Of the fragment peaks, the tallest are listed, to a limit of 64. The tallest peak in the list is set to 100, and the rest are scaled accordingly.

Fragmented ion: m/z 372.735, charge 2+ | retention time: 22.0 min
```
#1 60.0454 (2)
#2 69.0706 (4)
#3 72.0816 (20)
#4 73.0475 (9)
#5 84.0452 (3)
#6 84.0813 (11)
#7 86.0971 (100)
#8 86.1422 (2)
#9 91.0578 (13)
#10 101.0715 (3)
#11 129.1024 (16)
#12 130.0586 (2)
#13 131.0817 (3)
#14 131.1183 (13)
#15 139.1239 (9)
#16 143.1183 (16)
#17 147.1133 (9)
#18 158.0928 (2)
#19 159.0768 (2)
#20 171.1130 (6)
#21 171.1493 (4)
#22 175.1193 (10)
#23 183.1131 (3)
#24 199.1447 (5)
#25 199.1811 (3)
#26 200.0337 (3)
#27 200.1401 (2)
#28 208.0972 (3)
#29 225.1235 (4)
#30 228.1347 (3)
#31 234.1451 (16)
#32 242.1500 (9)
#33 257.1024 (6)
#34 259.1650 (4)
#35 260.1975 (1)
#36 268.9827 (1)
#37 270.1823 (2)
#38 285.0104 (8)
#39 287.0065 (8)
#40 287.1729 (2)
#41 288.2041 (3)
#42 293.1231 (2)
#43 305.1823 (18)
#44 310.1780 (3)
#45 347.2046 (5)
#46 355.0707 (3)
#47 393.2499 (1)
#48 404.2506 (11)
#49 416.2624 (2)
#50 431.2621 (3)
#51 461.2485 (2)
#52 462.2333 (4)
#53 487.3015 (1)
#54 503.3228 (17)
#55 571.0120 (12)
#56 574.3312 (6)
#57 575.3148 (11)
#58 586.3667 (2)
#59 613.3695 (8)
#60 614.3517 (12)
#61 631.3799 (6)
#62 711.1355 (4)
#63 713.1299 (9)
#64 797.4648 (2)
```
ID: IQVVASK - confident
Calculated monoisotopic mass: 743.4541 Da; Backbone bonds with an ion: 6 of 6; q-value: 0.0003
Peaks accounted for:
60.0454 imm(S)
72.0816 imm(V)
84.0452 imm(Q-NH3)
84.0813 imm(K-NH3)
86.0971 imm(L/I)
101.0715 imm(Q)
129.1024 y1-H2O
131.0817 int. AS-CO
143.1183 int. VA-CO
147.1133 y1
159.0768 int. AS
171.1130 int. VA
171.1493 int. VV-CO
199.1447 int. VV
200.1401 int. QV-CO
225.1235 b2-NH3
228.1347 int. QV
234.1451 y2
242.1500 b2
270.1823 int. VVA
287.1729 y3-H2O
305.1823 y3
404.2506 y4
503.3228 y5
613.3695 y6-H2O
614.3517 y6-NH3
631.3799 y6

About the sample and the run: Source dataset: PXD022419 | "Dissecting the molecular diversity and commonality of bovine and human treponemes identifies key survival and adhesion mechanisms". Sample details: organism: Treponema phagedenis; material: cell pellet. Digestion enzyme: trypsin. What were the spectra measured on? Q Exactive.